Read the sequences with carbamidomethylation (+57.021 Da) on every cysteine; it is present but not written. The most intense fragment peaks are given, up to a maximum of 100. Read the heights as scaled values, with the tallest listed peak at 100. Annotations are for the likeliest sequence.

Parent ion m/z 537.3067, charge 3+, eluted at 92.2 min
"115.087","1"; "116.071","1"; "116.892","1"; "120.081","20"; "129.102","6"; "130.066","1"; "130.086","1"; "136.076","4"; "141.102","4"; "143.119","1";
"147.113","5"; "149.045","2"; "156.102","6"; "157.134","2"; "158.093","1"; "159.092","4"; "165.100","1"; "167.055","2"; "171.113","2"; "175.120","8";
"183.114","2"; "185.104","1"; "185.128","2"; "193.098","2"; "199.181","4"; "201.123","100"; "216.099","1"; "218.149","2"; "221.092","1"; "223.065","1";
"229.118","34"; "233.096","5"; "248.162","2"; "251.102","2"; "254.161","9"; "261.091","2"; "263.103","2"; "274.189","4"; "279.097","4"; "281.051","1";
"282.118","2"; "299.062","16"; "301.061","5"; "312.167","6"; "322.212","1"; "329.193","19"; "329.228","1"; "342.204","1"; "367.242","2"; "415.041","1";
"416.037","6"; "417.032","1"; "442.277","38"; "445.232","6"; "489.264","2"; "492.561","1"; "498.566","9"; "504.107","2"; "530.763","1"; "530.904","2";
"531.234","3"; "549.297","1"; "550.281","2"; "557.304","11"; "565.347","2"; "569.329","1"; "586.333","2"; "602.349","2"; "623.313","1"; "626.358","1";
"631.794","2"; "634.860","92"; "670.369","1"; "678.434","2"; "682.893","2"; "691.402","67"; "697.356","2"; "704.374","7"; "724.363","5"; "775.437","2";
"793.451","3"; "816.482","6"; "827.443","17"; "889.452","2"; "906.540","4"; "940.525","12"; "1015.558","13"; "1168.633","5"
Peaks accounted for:
y1 +R	175.120
y3 +PG	329.193
y3++	165.100
y4 +L	442.277
y5 +D	557.304
y6 +F	704.374
y9 +PTL	1015.558
y10++ +R	586.333
y11++ +P	634.860
y12++ +L	691.402
b2 +DI	229.118
b3 +L	342.204
b7	793.451
b8 +L	906.540
b10 +FD	1168.633
y1-NH3	158.093
y3-NH3	312.167
y12-NH3++	682.893
a2	201.123
internal-PR	254.161
internal-FD	263.103
internal-PRPTL	565.347
imm. F	120.081
Interpretation: DILPRPTLFDLPGR, probability 0.99
Formula: C74H120N20O20; Calculated mass: 1608.8988 Da; Precursor mass error: -0.3 ppm; Stretches of unproven order: D1-I2, P6-T7, P12-G13

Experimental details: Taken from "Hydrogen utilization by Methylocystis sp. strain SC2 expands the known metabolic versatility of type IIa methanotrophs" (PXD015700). Sample: Methylocystis hydrogenophila. Sample conditions: strain: SC2; material: cells. enzyme=trypsin. MS used: Q Exactive.